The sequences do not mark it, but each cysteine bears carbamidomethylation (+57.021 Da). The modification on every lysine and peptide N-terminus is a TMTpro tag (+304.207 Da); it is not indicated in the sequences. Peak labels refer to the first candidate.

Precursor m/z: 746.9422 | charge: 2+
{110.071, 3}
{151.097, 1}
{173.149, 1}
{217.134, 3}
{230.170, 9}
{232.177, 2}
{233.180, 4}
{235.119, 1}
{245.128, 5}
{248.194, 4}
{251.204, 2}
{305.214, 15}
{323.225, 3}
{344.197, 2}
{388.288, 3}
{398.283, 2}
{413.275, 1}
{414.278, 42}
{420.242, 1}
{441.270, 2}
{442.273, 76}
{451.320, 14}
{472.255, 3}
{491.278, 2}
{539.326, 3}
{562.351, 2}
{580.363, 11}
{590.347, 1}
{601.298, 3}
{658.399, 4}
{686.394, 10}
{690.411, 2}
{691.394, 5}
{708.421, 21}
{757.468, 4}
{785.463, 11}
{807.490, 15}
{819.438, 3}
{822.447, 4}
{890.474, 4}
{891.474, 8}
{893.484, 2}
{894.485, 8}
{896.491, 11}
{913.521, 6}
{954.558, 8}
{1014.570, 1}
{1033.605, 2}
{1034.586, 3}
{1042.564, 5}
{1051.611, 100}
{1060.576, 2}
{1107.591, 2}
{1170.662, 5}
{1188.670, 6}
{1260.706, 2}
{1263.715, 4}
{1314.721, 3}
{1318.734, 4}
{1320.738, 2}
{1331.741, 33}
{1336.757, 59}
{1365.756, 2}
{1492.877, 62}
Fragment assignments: y1 at 451.320; y2 at 580.363; y3 at 708.421; y4 at 807.490; y5 at 954.558; y6 at 1051.611; b1 at 442.273; b2 at 539.326; b3 at 686.394; b4 at 785.463; b5 at 913.521; b6 at 1042.564; y2-H2O at 562.351; y3-H2O at 690.411; y3-NH3 at 691.394; y6-H2O at 1033.605; y6-NH3 at 1034.586; b5-NH3 at 896.491; a1 at 414.278; a3 at 658.399; a4 at 757.468; a6 at 1014.570; precursor at 1492.877; int. PF-CO at 217.134; int. PF at 245.128; int. PFV at 344.197; int. PFVQ at 472.255; int. PFVQE at 601.298; imm. H at 110.071; intact tag at 305.214
Proposed peptide: HPFVQEK (99%)
Mods: only the fixed ones
Chemical formula: C57[13C]14H111N13[15N]4O17
Calculated monoisotopic mass: 1491.8695 Da
Share of listed intensity explained: 70%
Bond coverage: 6 of 6
Protein: Beta-adducin (Add2, Q05764)
Location: 385-391
Observed mass: 1491.870 Da

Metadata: The specimen is from Rattus norvegicus. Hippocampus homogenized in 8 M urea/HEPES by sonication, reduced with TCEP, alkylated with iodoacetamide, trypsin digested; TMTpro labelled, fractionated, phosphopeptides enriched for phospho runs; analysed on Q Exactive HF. Conditions of this sample: material: hippocampus; time: young adult (8 weeks old at start); tmt mix: ethanol gavage and water gavage rats; fraction: 8. Enzyme used for proteolysis: trypsin. For these measurements the instrument was Q Exactive HF.